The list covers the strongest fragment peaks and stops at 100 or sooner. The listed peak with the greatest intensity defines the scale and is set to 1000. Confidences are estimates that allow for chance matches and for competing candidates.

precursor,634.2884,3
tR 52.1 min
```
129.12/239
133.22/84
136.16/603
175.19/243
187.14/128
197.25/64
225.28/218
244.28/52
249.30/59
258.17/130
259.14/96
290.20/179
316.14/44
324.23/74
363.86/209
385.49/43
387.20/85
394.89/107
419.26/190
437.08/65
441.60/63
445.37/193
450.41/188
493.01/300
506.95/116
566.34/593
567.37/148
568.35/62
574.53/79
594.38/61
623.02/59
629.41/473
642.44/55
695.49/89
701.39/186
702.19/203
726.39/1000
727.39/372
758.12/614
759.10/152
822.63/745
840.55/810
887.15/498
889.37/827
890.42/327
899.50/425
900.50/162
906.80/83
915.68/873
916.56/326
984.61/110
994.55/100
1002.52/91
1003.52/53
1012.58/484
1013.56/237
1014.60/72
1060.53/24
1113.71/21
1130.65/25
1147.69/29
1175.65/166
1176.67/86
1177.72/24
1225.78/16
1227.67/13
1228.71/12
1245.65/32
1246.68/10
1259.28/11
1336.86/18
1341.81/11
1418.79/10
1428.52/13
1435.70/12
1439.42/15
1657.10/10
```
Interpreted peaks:
ion	m/z
b2	129.12
immonium Y	136.16
y1	175.19
b3	258.17
y2	290.20
y5 2+	363.86
b4	387.20
y3	419.26
y6 2+	445.37
b8 2+	450.41
y7-H2O 2+	493.01
b9 2+	506.95
y4	566.34
y4 M+1	567.37
y10 2+	701.39
y5	726.39
y5 M+1	727.39
y11 2+	758.12
y12 2+	822.63
y13 2+	887.15
y6	889.37
y6 M+1	890.42
b8	899.50
b8 M+1	900.50
y14 2+	915.68
b9-H2O	994.55
y7	1002.52
y7 M+1	1003.52
b9	1012.58
b9 M+1	1013.56
y8	1130.65
a10	1147.69
b10	1175.65
b10 M+1	1176.67
y9	1245.65
y9 M+1	1246.68
Potential peptides:
- AGEEIRDQLYC[Carbamidomethyl]FEDR 99%
Molecular formula: C80H121N23O29S
Theoretical neutral mass: 1899.8421 Da
Precursor error: +0.7 ppm
Share of listed intensity explained: 73%
Bond coverage: 14 of 14
Neutral mass: 1899.843 Da
Stretches of unproven order: none

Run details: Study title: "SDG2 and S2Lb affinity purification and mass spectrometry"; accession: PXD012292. The biological material was derived from Arabidopsis thaliana. Conditions of this sample: material: seedlings; time: 10 days old. Proteins were cut into peptides with trypsin. Instrument for these spectra: Orbitrap Fusion. MS2 resolution: low (0.5 m/z tolerance).